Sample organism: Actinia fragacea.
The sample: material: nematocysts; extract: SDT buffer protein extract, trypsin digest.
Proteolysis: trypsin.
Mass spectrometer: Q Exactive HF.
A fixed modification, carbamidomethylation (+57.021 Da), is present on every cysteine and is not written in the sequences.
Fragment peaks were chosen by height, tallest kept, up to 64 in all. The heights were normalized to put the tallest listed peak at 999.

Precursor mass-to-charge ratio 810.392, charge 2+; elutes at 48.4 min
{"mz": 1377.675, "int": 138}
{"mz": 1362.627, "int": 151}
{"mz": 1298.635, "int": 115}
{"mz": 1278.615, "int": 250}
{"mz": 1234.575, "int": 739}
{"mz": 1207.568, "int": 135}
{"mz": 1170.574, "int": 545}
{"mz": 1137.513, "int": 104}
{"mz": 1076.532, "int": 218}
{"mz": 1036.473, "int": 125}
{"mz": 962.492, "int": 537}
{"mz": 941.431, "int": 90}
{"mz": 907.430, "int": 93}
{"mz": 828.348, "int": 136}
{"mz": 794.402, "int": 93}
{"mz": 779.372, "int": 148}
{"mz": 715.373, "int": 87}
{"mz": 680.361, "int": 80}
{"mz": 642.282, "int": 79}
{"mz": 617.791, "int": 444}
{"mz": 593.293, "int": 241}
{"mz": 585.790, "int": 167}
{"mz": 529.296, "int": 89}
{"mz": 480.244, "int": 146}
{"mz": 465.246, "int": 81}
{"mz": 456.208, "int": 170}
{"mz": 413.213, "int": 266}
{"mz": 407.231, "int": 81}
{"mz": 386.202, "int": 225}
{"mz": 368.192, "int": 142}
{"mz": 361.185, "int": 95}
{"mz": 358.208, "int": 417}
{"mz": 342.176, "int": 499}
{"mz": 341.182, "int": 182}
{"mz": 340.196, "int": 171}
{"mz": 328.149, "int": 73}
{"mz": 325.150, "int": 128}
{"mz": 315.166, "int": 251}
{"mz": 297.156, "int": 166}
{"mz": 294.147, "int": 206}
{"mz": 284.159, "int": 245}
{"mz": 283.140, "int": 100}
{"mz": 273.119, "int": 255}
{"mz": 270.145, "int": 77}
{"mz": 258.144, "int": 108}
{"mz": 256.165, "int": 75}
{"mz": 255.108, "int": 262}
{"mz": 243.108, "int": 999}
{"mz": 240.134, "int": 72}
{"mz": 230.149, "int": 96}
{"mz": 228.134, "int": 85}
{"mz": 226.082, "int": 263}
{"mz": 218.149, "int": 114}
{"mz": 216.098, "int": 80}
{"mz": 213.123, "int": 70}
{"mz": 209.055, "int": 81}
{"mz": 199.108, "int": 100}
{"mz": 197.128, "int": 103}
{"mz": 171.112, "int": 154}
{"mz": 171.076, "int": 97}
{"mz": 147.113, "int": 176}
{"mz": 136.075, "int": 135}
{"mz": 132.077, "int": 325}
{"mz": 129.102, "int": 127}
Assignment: no confident match
Measured neutral mass: 1618.769 Da